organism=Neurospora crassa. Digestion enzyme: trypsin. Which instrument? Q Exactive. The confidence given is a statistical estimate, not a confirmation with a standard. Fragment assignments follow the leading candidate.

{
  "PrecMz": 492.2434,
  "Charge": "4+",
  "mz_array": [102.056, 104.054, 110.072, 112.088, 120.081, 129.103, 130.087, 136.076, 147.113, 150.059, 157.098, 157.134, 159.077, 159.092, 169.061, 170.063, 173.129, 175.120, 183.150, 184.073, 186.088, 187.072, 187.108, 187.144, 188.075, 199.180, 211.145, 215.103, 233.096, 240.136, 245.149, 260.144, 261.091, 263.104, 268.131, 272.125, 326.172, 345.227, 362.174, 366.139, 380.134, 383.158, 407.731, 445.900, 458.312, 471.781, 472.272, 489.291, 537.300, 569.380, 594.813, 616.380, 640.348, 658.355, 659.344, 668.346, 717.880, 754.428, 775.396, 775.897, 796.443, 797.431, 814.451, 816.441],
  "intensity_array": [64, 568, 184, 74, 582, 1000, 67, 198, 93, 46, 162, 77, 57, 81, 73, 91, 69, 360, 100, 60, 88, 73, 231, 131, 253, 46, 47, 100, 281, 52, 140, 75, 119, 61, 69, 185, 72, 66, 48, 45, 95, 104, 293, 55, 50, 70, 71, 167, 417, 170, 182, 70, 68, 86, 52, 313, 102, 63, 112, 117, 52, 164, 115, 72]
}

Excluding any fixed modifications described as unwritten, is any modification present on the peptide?
No, none.

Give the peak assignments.
175.120	y1
489.291	y4
245.149	y4 2+
814.451	y7
407.731	y7 2+
471.781	y8 2+
537.300	y9 2+
594.813	y10 2+
668.346	y11 2+
445.900	y11 3+
717.880	y12 2+
775.396	y13 2+
261.091	b2
796.443	y7-H2O
797.431	y7-NH3
659.344	y11-H2O 2+
233.096	a2
129.103	internal GV-CO
157.098	internal GV
159.077	internal AS
169.061	internal EG-H2O
183.150	internal PL-CO
187.072	internal EG
187.108	internal VD-CO
211.145	internal PL
215.103	internal VD
260.144	internal MK
263.104	internal FD
272.125	internal GVD
326.172	internal PLD
362.174	internal DVF
102.056	imm(E)
104.054	imm(M)
112.088	imm(R-NH3)
120.081	imm(F)
775.897	y13 2+ M+1

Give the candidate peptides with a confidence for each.
- MEGVDVFDMKPLDASRR [secure, 99%]

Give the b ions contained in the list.
b2.